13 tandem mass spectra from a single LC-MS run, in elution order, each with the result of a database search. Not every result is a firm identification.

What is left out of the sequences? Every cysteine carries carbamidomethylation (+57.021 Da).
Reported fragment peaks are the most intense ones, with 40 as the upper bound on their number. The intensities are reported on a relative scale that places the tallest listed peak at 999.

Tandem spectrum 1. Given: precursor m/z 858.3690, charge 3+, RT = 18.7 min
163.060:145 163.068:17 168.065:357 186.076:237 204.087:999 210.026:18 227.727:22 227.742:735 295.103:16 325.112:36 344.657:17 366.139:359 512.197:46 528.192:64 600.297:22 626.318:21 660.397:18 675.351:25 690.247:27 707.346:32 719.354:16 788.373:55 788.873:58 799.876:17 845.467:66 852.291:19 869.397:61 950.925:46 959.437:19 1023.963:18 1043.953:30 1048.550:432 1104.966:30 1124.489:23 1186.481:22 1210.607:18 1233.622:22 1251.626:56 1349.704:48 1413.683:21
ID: AN[+1727.6130]ATIEVK
Confidence: 0.90
Next best: -
PTMs: an N-glycan of composition HexNAc3Hex6Fuc1 on N2 | Formula: C102H173N13O62 | Theoretical neutral mass: 2572.0784 Da
Peak assignments: 660.397 = y6; 600.297 = b6; 168.065 = HexNAc-2H2O; 186.076 = HexNAc-H2O; 204.087 = HexNAc; 366.139 = HexHexNAc; 512.197 = HexHexNAcFuc; 528.192 = Hex2HexNAc; 626.318 = Y2^2+; 707.346 = Y3^2+; 788.373 = Y4^2+; 845.467 = Y0; 869.397 = Y5^2+; 1048.550 = Y1; 1251.626 = Y2; 1413.683 = Y3; 788.873 = Y4^2+ M+1

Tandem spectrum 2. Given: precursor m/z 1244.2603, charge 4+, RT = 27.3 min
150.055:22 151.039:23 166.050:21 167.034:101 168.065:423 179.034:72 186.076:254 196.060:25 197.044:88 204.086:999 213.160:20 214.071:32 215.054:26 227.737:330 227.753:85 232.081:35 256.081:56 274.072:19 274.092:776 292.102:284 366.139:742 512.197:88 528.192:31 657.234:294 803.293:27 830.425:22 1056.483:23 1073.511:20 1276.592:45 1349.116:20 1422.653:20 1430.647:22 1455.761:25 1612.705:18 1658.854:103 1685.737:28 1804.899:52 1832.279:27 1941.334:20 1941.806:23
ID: unknown

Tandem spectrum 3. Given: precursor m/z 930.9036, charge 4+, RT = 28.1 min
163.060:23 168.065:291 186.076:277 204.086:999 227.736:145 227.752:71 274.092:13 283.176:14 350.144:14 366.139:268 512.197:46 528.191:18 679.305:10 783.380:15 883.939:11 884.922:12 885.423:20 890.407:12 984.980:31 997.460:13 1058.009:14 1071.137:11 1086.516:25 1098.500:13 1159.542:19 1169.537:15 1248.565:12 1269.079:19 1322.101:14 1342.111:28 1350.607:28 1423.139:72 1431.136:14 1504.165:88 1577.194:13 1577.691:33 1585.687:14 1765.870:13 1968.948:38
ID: ISPGKNATGMEVGWYR, glycosylated (about 1955 Da of glycan, composition uncertain)
Confidence: 0.90
Next best: -
Peak assignments: 997.460 = y8; 1098.500 = y9; 1169.537 = y10; 783.380 = y14^2+; 1086.516 = b11; 168.065 = HexNAc-2H2O; 186.076 = HexNAc-H2O; 204.086 = HexNAc; 274.092 = NeuAc-H2O; 366.139 = HexHexNAc; 528.191 = Hex2HexNAc; 984.980 = Y1^2+; 1248.565 = Y4^2+; 1765.870 = Y0; 1968.948 = Y1; 283.176 = int PGK

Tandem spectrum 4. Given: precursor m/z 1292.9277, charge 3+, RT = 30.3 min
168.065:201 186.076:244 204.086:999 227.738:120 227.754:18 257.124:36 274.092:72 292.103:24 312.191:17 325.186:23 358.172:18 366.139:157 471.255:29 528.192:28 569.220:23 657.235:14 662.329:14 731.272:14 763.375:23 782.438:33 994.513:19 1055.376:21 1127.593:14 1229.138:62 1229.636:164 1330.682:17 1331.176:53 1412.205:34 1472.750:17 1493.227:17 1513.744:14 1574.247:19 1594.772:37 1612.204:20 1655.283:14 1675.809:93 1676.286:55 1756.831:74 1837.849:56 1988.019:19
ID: ITQQPLTPASQVNLTCQVQK plus an N-glycan near 1623 Da; its composition is open
Confidence: 0.90
Next best: -
Peak assignments: 662.329 = y5; 763.375 = y6; 1472.750 = y13; 471.255 = b4; 782.438 = b7; 325.186 = b3-18; 168.065 = HexNAc-2H2O; 186.076 = HexNAc-H2O; 204.086 = HexNAc; 366.139 = HexHexNAc; 528.192 = Hex2HexNAc; 1127.593 = Y0^2+; 1229.138 = Y1^2+; 1330.682 = Y2^2+; 257.124 = int QQ; 312.191 = int PLT; 358.172 = int TQQ; 1229.636 = Y1^2+ M+1

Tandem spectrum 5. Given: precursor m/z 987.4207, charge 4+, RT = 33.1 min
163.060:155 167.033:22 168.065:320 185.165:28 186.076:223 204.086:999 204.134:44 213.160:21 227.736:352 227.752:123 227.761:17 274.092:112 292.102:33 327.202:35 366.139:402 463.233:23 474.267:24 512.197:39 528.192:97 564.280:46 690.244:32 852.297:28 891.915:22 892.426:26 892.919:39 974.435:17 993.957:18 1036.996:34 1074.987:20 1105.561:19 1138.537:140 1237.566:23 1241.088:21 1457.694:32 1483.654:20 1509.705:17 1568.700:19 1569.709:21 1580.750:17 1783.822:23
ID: VINFYAGANQSMNVTCVGK with an N-glycan of about 1874 Da, composition not settled
Confidence: 0.90
Next best: -
Peak assignments: 204.134 = y2; 463.233 = y4; 564.280 = y5; 1237.566 = y11; 213.160 = b2; 327.202 = b3; 474.267 = b4; 1509.705 = b14; 185.165 = a2; 168.065 = HexNAc-2H2O; 186.076 = HexNAc-H2O; 204.086 = HexNAc; 366.139 = HexHexNAc; 512.197 = HexHexNAcFuc; 528.192 = Hex2HexNAc; 1036.996 = Y0^2+; 1138.537 = Y1^2+

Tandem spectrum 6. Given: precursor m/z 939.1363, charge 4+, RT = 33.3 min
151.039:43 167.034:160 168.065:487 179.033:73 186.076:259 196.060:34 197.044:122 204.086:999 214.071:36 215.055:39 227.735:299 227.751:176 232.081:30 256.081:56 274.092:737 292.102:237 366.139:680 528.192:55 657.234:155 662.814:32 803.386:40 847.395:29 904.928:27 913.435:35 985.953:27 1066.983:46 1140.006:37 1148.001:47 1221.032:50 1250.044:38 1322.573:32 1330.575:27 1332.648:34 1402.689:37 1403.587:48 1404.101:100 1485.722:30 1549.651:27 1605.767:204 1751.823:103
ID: unidentified

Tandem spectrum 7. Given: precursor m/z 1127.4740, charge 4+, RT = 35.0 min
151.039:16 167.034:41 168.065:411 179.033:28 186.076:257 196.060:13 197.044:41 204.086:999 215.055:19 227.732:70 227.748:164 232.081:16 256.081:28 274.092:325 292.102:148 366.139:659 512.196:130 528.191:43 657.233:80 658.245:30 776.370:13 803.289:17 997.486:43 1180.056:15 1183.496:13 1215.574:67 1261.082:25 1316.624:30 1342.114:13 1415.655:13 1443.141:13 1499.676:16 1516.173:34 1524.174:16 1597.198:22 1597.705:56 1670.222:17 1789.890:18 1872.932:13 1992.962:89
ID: FLN[+2715.9626]VTPNVEVNVECR isolated at M+1
Confidence: 0.90
Next best: -
PTMs: an N-glycan of composition HexNAc5Hex6Fuc1NeuAc2 on N3 | Formula: C181H293N29O100S | Theoretical neutral mass: 4504.8454 Da
Peak assignments: 776.370 = y6; 1215.574 = y10; 1316.624 = y11; 997.486 = b9-17; 168.065 = HexNAc-2H2O; 186.076 = HexNAc-H2O; 204.086 = HexNAc; 274.092 = NeuAc-H2O; 292.102 = NeuAc; 366.139 = HexHexNAc; 512.196 = HexHexNAcFuc; 528.191 = Hex2HexNAc; 657.233 = HexHexNAcNeuAc; 1789.890 = Y0; 1992.962 = Y1

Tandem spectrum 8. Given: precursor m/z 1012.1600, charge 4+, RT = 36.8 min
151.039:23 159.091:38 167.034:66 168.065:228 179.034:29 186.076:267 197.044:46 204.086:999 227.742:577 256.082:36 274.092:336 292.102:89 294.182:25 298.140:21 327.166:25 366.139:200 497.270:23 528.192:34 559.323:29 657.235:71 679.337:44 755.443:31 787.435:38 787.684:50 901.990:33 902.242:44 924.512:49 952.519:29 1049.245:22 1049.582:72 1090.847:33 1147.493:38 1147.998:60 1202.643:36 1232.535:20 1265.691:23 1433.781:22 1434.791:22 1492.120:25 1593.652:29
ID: unassigned

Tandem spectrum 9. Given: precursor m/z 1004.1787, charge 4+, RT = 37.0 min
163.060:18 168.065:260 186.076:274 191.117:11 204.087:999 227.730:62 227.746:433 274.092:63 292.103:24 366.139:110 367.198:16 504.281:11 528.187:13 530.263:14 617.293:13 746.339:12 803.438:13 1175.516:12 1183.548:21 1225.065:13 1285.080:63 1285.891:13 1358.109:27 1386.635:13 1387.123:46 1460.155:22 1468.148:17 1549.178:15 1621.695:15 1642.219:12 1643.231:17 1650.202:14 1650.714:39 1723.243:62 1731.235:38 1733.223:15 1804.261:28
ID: FKLDWLGNCSGLNDESYGYK plus an N-glycan near 1648 Da; its composition is open
Confidence: 0.90
Next best: -
Peak assignments: 367.198 = y3; 530.263 = y4; 617.293 = y5; 746.339 = y6; 504.281 = b4; 803.438 = b6; 168.065 = HexNAc-2H2O; 186.076 = HexNAc-H2O; 204.087 = HexNAc; 366.139 = HexHexNAc; 528.187 = Hex2HexNAc; 1183.548 = Y0^2+; 1285.080 = Y1^2+; 1358.109 = Y1+Fuc^2+; 1386.635 = Y2^2+

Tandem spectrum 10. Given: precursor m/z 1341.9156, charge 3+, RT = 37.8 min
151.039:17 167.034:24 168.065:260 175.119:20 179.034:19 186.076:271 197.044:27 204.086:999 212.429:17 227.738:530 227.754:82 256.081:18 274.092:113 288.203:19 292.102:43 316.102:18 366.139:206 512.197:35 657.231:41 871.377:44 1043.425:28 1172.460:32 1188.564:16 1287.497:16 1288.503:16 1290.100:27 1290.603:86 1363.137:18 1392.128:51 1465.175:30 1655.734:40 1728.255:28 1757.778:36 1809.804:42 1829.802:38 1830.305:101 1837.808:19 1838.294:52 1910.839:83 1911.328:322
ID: VLTLANFTTKDEGDYMCELR carrying about 1648 Da of N-glycan of unsettled composition
Confidence: 0.90
Next best: -
Peak assignments: 175.119 = y1; 288.203 = y2; 871.377 = y6; 1043.425 = y8; 1172.460 = y9; 1287.497 = y10; 168.065 = HexNAc-2H2O; 186.076 = HexNAc-H2O; 204.086 = HexNAc; 366.139 = HexHexNAc; 512.197 = HexHexNAcFuc; 1188.564 = Y0^2+; 1290.100 = Y1^2+; 1363.137 = Y1+Fuc^2+; 1288.503 = y10 M+1

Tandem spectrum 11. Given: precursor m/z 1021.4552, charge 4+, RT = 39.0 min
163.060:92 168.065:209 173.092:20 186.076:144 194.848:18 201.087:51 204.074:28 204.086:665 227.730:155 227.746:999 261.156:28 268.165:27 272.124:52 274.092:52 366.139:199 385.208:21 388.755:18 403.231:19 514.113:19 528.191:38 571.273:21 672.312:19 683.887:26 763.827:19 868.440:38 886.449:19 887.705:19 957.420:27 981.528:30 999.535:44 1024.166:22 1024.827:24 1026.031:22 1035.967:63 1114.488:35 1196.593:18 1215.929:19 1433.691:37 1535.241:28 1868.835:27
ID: AEALGETLTLPGLVSADN[+1216.4229]GTYTCEAANK
Confidence: 0.90
Next best: -
PTMs: an N-glycan of composition HexNAc2Hex5 on N18 | Formula: C167H272N34O81S | Theoretical neutral mass: 4081.7931 Da
Peak assignments: 261.156 = y2; 403.231 = y4; 1114.488 = y10; 201.087 = b2; 272.124 = b3; 385.208 = b4; 571.273 = b6; 672.312 = b7; 886.449 = b9; 999.535 = b10; 868.440 = b9-18; 981.528 = b10-18; 173.092 = a2; 168.065 = HexNAc-2H2O; 186.076 = HexNAc-H2O; 204.086 = HexNAc; 366.139 = HexHexNAc; 528.191 = Hex2HexNAc; 1433.691 = Y0^2+; 1535.241 = Y1^2+; 268.165 = int LPG

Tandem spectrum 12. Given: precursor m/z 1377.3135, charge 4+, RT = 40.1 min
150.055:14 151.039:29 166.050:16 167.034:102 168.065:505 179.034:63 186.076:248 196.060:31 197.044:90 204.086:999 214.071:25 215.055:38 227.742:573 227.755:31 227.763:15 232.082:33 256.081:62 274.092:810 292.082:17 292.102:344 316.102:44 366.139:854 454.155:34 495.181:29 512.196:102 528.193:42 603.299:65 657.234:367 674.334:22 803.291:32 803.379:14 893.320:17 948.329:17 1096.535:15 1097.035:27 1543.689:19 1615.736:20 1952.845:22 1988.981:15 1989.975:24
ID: unknown

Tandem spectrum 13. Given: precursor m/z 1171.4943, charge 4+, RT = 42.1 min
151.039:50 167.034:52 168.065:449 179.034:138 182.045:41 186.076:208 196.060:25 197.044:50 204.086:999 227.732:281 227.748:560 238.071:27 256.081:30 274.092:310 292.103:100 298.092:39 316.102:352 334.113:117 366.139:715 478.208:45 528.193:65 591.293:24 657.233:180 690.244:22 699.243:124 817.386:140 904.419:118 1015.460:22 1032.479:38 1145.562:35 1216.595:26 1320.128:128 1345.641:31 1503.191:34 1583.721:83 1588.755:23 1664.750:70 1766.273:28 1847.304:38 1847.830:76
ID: SLGEVN[+2245.7990]FTATAEALQSPELCGNK isolated at M+1
Confidence: 0.90
Next best: -
PTMs: an N-glycan of composition HexNAc5Hex4NeuAc2 on N6 | Formula: C189H305N35O99S | Theoretical neutral mass: 4680.9628 Da
Peak assignments: 478.208 = y4; 591.293 = y5; 817.386 = y7; 904.419 = y8; 1032.479 = y9; 1145.562 = y10; 1216.595 = y11; 1345.641 = y12; 1588.755 = y15; 168.065 = HexNAc-2H2O; 186.076 = HexNAc-H2O; 204.086 = HexNAc; 274.092 = NeuAc-H2O; 292.103 = NeuAc; 366.139 = HexHexNAc; 528.193 = Hex2HexNAc; 657.233 = HexHexNAcNeuAc; 1320.128 = Y1^2+; 1583.721 = Y4^2+; 1664.750 = Y5^2+

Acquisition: Enzymatic digestion was performed using trypsin. Peptides were fragmented with HCD.